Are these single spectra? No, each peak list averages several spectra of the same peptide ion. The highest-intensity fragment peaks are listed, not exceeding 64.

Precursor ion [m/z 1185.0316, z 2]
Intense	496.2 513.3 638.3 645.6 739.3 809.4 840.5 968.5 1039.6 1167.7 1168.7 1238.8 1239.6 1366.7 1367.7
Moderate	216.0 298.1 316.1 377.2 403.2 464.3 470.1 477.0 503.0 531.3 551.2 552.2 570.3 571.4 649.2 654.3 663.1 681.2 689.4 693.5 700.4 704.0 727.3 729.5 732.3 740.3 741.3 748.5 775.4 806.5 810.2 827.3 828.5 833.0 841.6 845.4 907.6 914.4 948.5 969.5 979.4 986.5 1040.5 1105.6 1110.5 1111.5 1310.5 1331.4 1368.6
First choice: SGGGGSQGEGASAGAAGAAQTTSSSTTR
P(correct): 0.99
PTMs: none
Formula: C89H149N33O43
Bonds covered: 16 of 27
Order taken from the database: S1-G5, G8-A11, S12-A13, G14-A15, T26-R28
Ion assignments:
- 298.1: b(5)-H2O
- 316.1: b(5)
- 377.2: y(3)
- 403.2: b(6)
- 464.3: y(4)
- 513.3: b(7)-H2O
- 531.3: b(7)
- 551.2: y(5)
- 570.3: b(8)-H2O
- 638.3: y(6)
- 689.4: a(9)
- 700.4: b(9)-NH3
- 739.3: y(7)
- 827.3: b(11)-H2O or y(19)++
- 840.5: y(8)
- 841.6: y(8) isotope
- 845.4: b(11)
- 914.4: b(12)-H2O
- 968.5: y(9)
- 969.5: y(9) isotope
- 1039.6: y(10)
- 1040.5: y(10) isotope
- 1110.5: y(11)
- 1111.5: y(11) isotope
- 1167.7: y(12)
- 1168.7: y(12) isotope
- 1238.8: y(13)
- 1239.6: y(13) isotope
- 1366.7: y(15)

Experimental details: The biological material was derived from Zea mays. Which fragmentation method? HCD. Fragment masses are of low resolution, good to about 0.5 m/z.